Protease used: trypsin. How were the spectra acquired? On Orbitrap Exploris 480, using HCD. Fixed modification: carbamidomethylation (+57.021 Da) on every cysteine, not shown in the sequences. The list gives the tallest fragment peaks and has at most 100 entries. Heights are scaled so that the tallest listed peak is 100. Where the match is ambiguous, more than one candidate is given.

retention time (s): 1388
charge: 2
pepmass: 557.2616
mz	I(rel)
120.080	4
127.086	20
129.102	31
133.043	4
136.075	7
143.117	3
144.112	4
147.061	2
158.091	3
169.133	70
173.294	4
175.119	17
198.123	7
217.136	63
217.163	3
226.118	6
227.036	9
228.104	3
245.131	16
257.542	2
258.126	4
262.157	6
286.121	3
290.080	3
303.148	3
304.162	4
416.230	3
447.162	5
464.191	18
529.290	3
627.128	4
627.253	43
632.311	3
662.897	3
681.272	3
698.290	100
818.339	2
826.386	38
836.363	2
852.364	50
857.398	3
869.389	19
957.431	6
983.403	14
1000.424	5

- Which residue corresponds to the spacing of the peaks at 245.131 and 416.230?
  The gap equals 171.099 and corresponds to lysine (K) with carbamylation, which has a residue mass of 171.101.

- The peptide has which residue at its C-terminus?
  R = arginine.

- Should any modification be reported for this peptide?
  Yes. To be listed: carbamylation on K3.

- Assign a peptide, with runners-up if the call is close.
  LMK(+43.01)AYCER, 90%

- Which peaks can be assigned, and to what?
  133.043 immonium C(cam), 136.075 immonium Y, 158.091 y1-NH3+, 175.119 y1+, 217.136 a2+, 245.131 b2+, 290.080 int CE, 303.148 int MK(+43.01), 304.162 y2+, 416.230 b3+, 447.162 y3-NH3+, 464.191 y3+, 627.253 y4+, 698.290 y5+, 852.364 y6-NH3+, 869.389 y6+, 983.403 y7-NH3+, 1000.424 y7+

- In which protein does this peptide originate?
  Small ubiquitin-related modifier 3 (SUMO3, P55854), residues 42 to 49; the same sequence is also encoded elsewhere (other genes: 1).

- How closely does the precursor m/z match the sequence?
  The calculated m/z is 557.2626, so the error is -1.8 ppm.